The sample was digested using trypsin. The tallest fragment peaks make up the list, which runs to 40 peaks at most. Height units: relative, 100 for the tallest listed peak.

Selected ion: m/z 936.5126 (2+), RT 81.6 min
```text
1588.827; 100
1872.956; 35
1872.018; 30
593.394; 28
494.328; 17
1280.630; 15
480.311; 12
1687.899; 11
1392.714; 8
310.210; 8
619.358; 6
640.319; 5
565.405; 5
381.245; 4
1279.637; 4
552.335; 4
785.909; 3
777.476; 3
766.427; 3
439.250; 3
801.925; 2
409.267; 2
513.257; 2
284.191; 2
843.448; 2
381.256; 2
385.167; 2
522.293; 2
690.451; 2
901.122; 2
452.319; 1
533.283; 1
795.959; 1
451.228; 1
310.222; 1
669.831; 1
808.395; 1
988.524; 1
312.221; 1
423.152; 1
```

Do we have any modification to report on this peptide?
No.

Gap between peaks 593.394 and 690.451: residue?
Taking the difference yields 97.057, in agreement with proline (P), residue mass 97.053.

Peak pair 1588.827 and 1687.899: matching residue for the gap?
They sit 99.072 apart, and that matches valine (V) (residue mass 99.068).

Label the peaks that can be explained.
619.358 y5
766.427 y6
1279.637 y11
640.319 y11 2+
1392.714 y12
1588.827 y14
1687.899 y15
381.245 b4
480.311 b5
593.394 b6
690.451 b7
777.476 b8
785.909 y14-H2O 2+
452.319 a5
565.405 a6
1872.018 precursor
310.210 int LVP
385.167 int PSAE

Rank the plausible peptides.
ALVPVLPSAEEFPYAIR (99%)

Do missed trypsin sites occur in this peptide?
The peptide contains none.

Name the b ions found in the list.
b4, b5, b6, b7 and b8.

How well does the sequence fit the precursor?
By calculation the m/z is 936.5169, which means an error of -4.6 ppm.

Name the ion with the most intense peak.
The signal at m/z 1588.827 corresponds to y14, namely the last 14 residues (PVLPSAEEFPYAIR), charge 1+.